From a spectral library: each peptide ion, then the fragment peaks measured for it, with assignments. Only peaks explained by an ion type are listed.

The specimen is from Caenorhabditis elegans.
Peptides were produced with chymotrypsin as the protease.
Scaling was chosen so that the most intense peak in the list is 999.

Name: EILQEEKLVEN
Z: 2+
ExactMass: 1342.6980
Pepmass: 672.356
m_z: [133.061, 201.124, 215.139, 225.124, 229.119, 240.135, 242.150, 243.134, 244.093, 258.109, 258.145, 262.104, 338.208, 355.235, 369.141, 369.178, 371.193, 371.230, 387.152, 387.188, 466.267, 470.298, 500.236, 500.274, 515.247, 595.311, 602.353, 731.395, 742.363, 842.428, 860.438, 870.457, 965.532, 970.488, 971.470, 983.542, 988.495, 1082.609, 1101.583]
rel_int: [250, 48, 999, 135, 89, 107, 200, 435, 352, 95, 54, 94, 103, 41, 38, 75, 89, 46, 82, 56, 45, 90, 93, 110, 40, 59, 105, 96, 41, 39, 151, 42, 134, 110, 137, 136, 62, 51, 50]
assignment: ["y1", "int. VE-CO", "a2", "b2-H2O", "int. VE", "int. EK-H2O", "int. LQ", "b2", "y2-H2O", "int. QE", "int. EK", "y2", "b3-H2O", "int. ILQ", "int. QEE-H2O", "int. EEK-H2O", "int. LQE", "int. EKL", "int. QEE", "int. EEK", "b4-H2O", "int. EKLV", "int. LQEE", "int. EEKL", "int. QEEK", "b5-H2O", "y5", "y6", "b6", "y7-H2O", "y7", "b7", "b8-H2O", "y8-H2O", "y8-NH3", "b8", "y8", "b9", "y9"]
Match confidence: almost certain

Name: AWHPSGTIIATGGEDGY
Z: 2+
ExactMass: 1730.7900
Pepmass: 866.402
m_z: [159.075, 173.055, 182.081, 187.071, 216.098, 235.119, 239.103, 244.093, 284.088, 302.098, 336.120, 343.161, 345.141, 354.130, 359.120, 377.172, 395.183, 456.246, 522.183, 569.330, 579.206, 597.218, 636.289, 680.254, 698.265, 719.328, 737.338, 769.301, 822.427, 832.412, 850.423, 935.512, 945.500, 963.506, 1034.545, 1117.583, 1135.592, 1192.609, 1249.635, 1378.683]
rel_int: [86, 57, 307, 207, 143, 127, 240, 182, 65, 164, 74, 135, 124, 113, 247, 175, 999, 163, 79, 123, 90, 57, 56, 62, 61, 233, 265, 56, 196, 334, 586, 150, 72, 476, 373, 110, 95, 55, 85, 56]
assignment: ["int. GT", "int. DG", "y1", "int. GE", "int. TGG", "int. HP", "y2", "int. GGE", "int. GED-H2O", "int. GED", "y3-H2O", "int. PSGT", "int. TGGE", "y3", "int. GGED", "b3-H2O", "b3", "int. PSGTI", "y5-H2O", "int. PSGTII", "y6-H2O", "y6", "b6", "y7-H2O", "y7", "b7-H2O", "b7", "y8", "a8", "b8-H2O", "b8", "a9", "b9-H2O", "b9", "b10", "b11-H2O", "b11", "b12", "b13", "b14"]
Match confidence: almost certain

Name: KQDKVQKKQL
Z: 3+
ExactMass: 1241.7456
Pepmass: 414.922
m_z: [132.102, 239.150, 242.150, 257.161, 354.178, 372.187, 388.255, 419.743, 428.256, 436.289, 483.254, 516.351, 547.819, 549.321, 710.388, 838.483]
rel_int: [495, 999, 972, 381, 505, 429, 493, 624, 472, 331, 330, 432, 304, 638, 504, 500]
assignment: ["y1", "b2-H2O", "y2-H2O", "b2", "b3-H2O", "b3", "y3", "b7-NH3++", "b7++", "y7++", "b4-NH3", "y4", "b9-NH3++", "y9-NH3++", "b6-NH3", "b7-NH3"]
Match confidence: almost certain

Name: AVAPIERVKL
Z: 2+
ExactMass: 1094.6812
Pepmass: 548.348
m_z: [141.102, 143.118, 169.097, 171.113, 183.149, 211.144, 242.150, 260.197, 379.251, 496.289, 513.315, 515.368, 595.358, 626.399, 644.410, 723.453, 737.433, 757.494, 836.535, 837.519, 854.547, 907.576, 908.558, 925.585]
rel_int: [29, 259, 36, 409, 80, 34, 57, 19, 13, 28, 49, 46, 16, 59, 165, 220, 14, 209, 29, 33, 999, 13, 12, 353]
assignment: ["int. AP-CO", "a2", "int. AP", "b2", "int. PI-CO", "int. PI", "b3", "y2", "y6++", "int. PIER", "int. ERVK", "y4", "int. PIERV", "y5-H2O", "y5", "int. PIERVK", "b7", "y6", "y7-H2O", "y7-NH3", "y7", "y8-H2O", "y8-NH3", "y8"]
Match confidence: almost certain